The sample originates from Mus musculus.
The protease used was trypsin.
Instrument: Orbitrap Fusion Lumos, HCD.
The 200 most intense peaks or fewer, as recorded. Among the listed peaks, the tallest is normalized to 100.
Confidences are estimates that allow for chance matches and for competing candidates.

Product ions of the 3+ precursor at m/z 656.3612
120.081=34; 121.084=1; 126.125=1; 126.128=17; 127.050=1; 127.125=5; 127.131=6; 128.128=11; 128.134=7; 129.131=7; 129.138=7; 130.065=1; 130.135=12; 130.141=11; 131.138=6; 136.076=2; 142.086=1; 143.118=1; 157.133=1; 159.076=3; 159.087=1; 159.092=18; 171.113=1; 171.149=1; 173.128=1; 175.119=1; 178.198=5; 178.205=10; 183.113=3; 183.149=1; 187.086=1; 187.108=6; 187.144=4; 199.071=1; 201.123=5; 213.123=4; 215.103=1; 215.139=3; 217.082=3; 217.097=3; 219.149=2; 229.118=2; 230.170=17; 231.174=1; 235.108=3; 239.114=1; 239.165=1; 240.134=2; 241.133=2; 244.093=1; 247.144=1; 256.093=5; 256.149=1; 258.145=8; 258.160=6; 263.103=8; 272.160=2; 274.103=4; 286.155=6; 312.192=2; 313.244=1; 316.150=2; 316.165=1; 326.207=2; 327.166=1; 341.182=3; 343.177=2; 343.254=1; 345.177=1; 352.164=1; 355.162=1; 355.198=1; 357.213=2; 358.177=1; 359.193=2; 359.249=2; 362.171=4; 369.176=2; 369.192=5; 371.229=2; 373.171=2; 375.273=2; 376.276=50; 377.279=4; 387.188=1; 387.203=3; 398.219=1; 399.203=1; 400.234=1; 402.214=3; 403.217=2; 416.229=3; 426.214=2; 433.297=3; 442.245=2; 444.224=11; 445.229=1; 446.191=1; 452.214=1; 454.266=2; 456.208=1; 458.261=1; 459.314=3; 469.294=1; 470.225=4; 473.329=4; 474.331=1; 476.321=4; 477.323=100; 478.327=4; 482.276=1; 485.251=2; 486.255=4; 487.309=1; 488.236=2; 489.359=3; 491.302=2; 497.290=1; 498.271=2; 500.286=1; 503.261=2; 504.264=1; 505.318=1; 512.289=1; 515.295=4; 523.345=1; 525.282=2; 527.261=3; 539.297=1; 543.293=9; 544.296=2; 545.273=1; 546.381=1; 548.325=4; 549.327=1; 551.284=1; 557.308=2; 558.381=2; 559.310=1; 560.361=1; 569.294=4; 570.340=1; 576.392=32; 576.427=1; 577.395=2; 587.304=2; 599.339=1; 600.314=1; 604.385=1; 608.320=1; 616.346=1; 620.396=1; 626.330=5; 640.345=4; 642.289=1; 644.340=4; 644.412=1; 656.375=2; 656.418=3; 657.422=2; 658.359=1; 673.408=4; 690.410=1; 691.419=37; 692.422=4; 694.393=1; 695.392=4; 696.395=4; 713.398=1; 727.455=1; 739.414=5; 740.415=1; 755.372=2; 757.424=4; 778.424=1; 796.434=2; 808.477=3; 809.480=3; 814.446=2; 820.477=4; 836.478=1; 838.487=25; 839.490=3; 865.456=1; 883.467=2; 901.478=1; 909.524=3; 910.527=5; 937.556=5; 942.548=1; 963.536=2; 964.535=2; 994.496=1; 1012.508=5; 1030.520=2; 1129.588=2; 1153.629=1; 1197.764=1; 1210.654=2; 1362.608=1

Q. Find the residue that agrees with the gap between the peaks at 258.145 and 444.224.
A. The residue mass of tryptophan (W) is 186.079, which matches the gap of 186.079.

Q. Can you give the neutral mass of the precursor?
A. The calculation (m/z − 1.00728) × 3 returns 1966.062 Da.

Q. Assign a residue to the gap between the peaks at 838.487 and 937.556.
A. A gap of 99.069 fits valine (V), residue mass 99.068.

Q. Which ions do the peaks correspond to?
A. 376.28 y1 +K[+229.1629] | 477.32 y2 +T | 239.17 y2++ | 576.39 y3 +V | 691.42 y4 +D | 838.49 y5 +F | 937.56 y6 +V | 1153.63 y8 +SE | 1210.65 y9 +G | 159.08 b2 +TG | 258.15 b3 +V | 444.22 b4 +W | 543.29 b5 +V | 644.34 b6 +T | 757.42 b7 +L | 814.45 b8 +G | 901.48 b9 +S | 1030.52 b10 +E | 1129.59 b11 +V | 359.25 y1-NH3 | 459.31 y2-H2O | 558.38 y3-H2O | 673.41 y4-H2O | 820.48 y5-H2O | 240.13 b3-H2O | 426.21 b4-H2O | 525.28 b5-H2O | 626.33 b6-H2O | 739.41 b7-H2O | 796.43 b8-H2O | 883.47 b9-H2O | 1012.51 b10-H2O | 416.23 a4 | 515.30 a5 | 616.35 a6 | 143.12 int LG-CO | 171.11 int LG | 173.13 int VT-CO | 183.11 int VT-H2O | 187.11 int DV-CO | 187.14 int TL-CO | 199.07 int SE-H2O | 201.12 int VT | 215.10 int DV | 215.14 int TL | 217.08 int SE | 219.15 int VF-CO | 229.12 int EV | 235.11 int FD-CO | 247.14 int VF | 256.09 int GSE-H2O | 258.16 int VW-CO | 263.10 int FD | 272.16 int TLG | 274.10 int GSE | 286.16 int VW | 316.15 int SEV | 343.18 int GVW | 359.19 int TLGS | 362.17 int VFD | 369.19 int WVT-H2O | 371.23 int VTLG | 373.17 int GSEV | 387.19 int LGSE | 387.20 int WVT | 442.25 int GVWV | 500.29 int WVTL | 120.08 imm F | 159.09 imm W | 230.17 whole tag | 126.13 reporter ion | 126.13 reporter ion | 127.13 reporter ion | 127.13 reporter ion | 128.13 reporter ion | 128.13 reporter ion | 129.13 reporter ion | 129.14 reporter ion | 130.14 reporter ion | 130.14 reporter ion | 131.14 reporter ion | 121.08 imm F 13C | 231.17 whole tag 13C | 377.28 y1 13C | 445.23 b4 13C | 478.33 y2 13C | 544.30 b5 13C | 577.40 y3 13C | 692.42 y4 13C | 740.42 b7-H2O 13C | 839.49 y5 13C

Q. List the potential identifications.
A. TGVWVTLGSEVFDVTK[+229.1629]
Probability correct: 0.99
Could also be: none

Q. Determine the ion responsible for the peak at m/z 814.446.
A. m/z: 814.446 | Ion: b8 | Description: the first 8 residues (TGVWVTLG), charge 1+

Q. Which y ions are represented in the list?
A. y1, y2, y3, y4, y5, y6, y8 and y9.

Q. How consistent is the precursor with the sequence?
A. Taking 656.3611 as the calculated m/z, the error equals +0.2 ppm.